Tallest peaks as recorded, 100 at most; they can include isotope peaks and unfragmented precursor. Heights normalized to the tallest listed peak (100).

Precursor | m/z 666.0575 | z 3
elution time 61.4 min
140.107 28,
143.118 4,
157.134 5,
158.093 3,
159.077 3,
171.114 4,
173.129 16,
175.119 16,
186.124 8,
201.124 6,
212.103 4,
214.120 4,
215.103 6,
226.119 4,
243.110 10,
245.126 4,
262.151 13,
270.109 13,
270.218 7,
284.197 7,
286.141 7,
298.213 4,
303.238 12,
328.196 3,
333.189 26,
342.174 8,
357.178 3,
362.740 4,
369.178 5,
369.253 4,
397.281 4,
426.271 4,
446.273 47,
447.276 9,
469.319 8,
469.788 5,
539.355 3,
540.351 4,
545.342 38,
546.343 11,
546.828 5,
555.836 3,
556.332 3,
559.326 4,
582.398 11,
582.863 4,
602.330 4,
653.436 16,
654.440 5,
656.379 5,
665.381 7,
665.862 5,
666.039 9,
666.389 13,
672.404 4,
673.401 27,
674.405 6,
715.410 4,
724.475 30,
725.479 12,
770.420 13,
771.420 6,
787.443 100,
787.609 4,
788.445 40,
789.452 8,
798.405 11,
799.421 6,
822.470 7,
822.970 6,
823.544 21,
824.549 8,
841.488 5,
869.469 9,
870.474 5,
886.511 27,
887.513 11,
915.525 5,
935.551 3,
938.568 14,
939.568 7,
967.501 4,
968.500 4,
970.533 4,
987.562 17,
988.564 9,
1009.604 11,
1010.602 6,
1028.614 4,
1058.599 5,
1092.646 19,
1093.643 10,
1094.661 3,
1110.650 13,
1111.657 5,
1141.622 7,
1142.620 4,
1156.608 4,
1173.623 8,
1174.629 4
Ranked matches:
1) GKVK[Propionyl]LAAVDATVNQVLASR	highly likely
Formula: C87H154N26O27
Explained intensity: 77%
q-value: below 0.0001
From protein: Protein disulfide-isomerase A6 (PDIA6, Q15084)
Organism: Homo sapiens
Observed mass: 1995.151 Da
Residues the ladder does not order: G1-K2, V3-K4
Matched peaks: 143.118 AV-CO internal | 158.093 y1-NH3 | 159.077 AS internal | 171.114 AV internal | 173.129 TV-CO internal | 175.119 y1 | 186.124 b2 | 201.124 TV internal | 214.120 VN internal | 215.103 VD internal | 243.110 NQ internal | 245.126 y2-NH3 | 262.151 y2 | 270.218 K[Propionyl]L-CO internal | 284.197 VK[Propionyl] internal | 286.141 AVD internal | 298.213 K[Propionyl]L internal | 328.196 y6-H2O 2+ | 333.189 y3 | 357.178 AAVD internal | 362.740 b7 2+ | 369.253 K[Propionyl]LA internal | 397.281 VK[Propionyl]L internal | 446.273 y4 | 447.276 y4 isotope | 469.319 b4 | 469.788 b9 2+ | 545.342 y5 | 546.343 y5 isotope | 546.828 b11-H2O 2+ | 555.836 b11 2+ | 582.398 b5 | 653.436 b6 | 654.440 b6 isotope | 656.379 y6-NH3 | 673.401 y6 | 674.405 y6 isotope | 724.475 b7 | 725.479 b7 isotope | 770.420 y7-NH3 | 771.420 y7-NH3 isotope | 787.443 y7 | 788.445 y7 isotope | 789.452 y7 2nd isotope | 823.544 b8 | 824.549 b8 isotope | 886.511 y8 | 887.513 y8 isotope | 938.568 b9 | 939.568 b9 isotope | 970.533 y9-NH3 | 987.562 y9 | 988.564 y9 isotope | 1009.604 b10 | 1010.602 b10 isotope | 1058.599 y10 | 1092.646 b11-H2O | 1093.643 b11-H2O isotope | 1110.650 b11 | 1111.657 b11 isotope | 1156.608 y11-NH3 | 1173.623 y11 | 1174.629 y11 isotope

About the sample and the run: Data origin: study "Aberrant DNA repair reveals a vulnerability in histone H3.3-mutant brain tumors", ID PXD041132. Material from Homo sapiens was analysed. Experimental condition: strain: U2OS; material: cells (histone gel bands from total extract). Protein digestion was performed with trypsin. Peptides were fragmented with HCD and the spectra were recorded on Q Exactive HF.